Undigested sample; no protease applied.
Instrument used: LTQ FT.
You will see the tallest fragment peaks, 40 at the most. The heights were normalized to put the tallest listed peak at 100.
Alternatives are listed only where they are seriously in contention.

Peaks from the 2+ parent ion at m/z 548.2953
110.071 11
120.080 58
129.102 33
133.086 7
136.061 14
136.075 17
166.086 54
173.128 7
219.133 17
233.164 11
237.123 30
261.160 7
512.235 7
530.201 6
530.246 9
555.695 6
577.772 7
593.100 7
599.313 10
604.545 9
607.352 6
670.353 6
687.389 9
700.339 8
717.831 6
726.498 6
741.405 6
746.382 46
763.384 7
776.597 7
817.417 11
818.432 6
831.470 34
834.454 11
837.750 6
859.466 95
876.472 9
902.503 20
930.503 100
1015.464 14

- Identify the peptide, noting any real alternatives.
  ALREEFLAF
Assignment confidence: 98%

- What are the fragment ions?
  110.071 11 none
120.080 58 imm. F
129.102 33 none
133.086 7 none
136.061 14 none
136.075 17 none
166.086 54 y1+
173.128 7 none
219.133 17 none
233.164 11 int(FL-CO)
237.123 30 y2+
261.160 7 int(FL)
512.235 7 none
530.201 6 none
530.246 9 none
555.695 6 none
577.772 7 none
593.100 7 none
599.313 10 b5+
604.545 9 none
607.352 6 none
670.353 6 none
687.389 9 none
700.339 8 none
717.831 6 none
726.498 6 none
741.405 6 none
746.382 46 b6+
763.384 7 none
776.597 7 none
817.417 11 none
818.432 6 none
831.470 34 a7+
834.454 11 none
837.750 6 none
859.466 95 b7+
876.472 9 none
902.503 20 a8+
930.503 100 b8+
1015.464 14 none

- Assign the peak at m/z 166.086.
  The peak at m/z 166.086 is y1+: the last residue (F), charge 1+.

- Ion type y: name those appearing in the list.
  y1 and y2.